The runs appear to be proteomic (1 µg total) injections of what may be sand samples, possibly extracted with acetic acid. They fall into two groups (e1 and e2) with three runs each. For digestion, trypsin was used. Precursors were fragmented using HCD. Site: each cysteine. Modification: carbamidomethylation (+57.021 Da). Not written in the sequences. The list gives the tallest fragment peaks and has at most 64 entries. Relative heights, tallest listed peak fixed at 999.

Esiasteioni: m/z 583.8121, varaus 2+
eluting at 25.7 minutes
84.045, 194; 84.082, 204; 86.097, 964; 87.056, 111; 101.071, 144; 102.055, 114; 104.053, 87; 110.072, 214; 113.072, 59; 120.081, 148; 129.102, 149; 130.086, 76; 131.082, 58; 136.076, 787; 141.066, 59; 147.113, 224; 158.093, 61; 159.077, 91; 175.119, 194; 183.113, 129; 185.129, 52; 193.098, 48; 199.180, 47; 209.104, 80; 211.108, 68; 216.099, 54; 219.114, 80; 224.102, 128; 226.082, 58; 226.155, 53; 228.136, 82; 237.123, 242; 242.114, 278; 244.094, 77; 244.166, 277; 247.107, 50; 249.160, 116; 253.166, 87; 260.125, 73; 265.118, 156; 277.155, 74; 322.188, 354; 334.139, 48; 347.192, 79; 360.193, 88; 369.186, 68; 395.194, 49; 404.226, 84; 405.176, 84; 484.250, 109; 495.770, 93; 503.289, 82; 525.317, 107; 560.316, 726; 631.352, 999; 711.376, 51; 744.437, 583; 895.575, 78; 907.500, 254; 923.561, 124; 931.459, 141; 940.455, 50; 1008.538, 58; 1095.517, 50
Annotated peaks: y1 (175.12); y3 (404.23); y4 (503.29); y5 (560.32); y6 (631.35); y7 (744.44); y8 (907.50); y9 (1008.54); b2 (159.08); b3 (260.13); y1-NH3 (158.09); y9-H2O²⁺ (495.77); b2-H2O (141.07); b3-H2O (242.11); b4-H2O (405.18); a2 (131.08); internal LA (185.13); internal TY-CO (237.12); internal TY-H2O (247.11); internal YL-CO (249.16); internal TY (265.12); internal YL (277.16); Imm-Q-NH3 (84.05); Imm-L/I (86.10); Imm-Q (101.07); Imm-Y (136.08)
Candidate peptides:
1) ASTYLAGVQTR | 99%
Molecular formula: C50H83N15O17
Theoretical neutral mass: 1165.6091 Da
Precursor error: +0.4 ppm
Probable co-eluting peptide: LNGENEYGYNLHAEK (3+, m/z 584.27): y1 (147.11); b2 (228.14); y3 (347.19); y4 (484.25); y6 (711.38); y8 (931.46)